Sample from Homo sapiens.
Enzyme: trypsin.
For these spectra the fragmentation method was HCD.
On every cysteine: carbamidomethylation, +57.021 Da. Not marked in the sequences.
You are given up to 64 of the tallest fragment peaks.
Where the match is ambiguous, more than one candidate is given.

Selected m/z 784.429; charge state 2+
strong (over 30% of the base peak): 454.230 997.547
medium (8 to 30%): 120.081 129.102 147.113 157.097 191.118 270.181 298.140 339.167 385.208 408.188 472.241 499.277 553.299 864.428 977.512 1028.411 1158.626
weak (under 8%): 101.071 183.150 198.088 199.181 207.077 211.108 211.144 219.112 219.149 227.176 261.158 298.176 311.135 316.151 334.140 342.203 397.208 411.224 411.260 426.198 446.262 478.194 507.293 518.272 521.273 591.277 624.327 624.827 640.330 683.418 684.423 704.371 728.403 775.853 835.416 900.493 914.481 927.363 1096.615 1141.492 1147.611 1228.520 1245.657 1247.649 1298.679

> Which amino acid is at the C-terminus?
Lysine, i.e. K.

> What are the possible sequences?
(carb)-LLDSVPPTAISHFK, probability 0.99

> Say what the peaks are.
120.081 is F immonium | 129.102 is a1+ | 147.113 is y1+ | 157.097 is b1+ | 270.181 is b2+ | 298.140 is internal LDS-H2O | 316.151 is internal LDS | 385.208 is b3+ | 454.230 is b4-H2O+ | 472.241 is b4+ | 499.277 is y9++ | 518.272 is y4+ | 553.299 is b5-H2O+ | 900.493 is y8+ | 997.547 is y9+ | 1096.615 is y10+ | 1298.679 is y12+

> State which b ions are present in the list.
b1, b2, b3 and b4.

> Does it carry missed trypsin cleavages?
Missed sites: 0.

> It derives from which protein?
Nucleolar RNA helicase 2 (DDX21, Q9NR30), residues 582 to 595.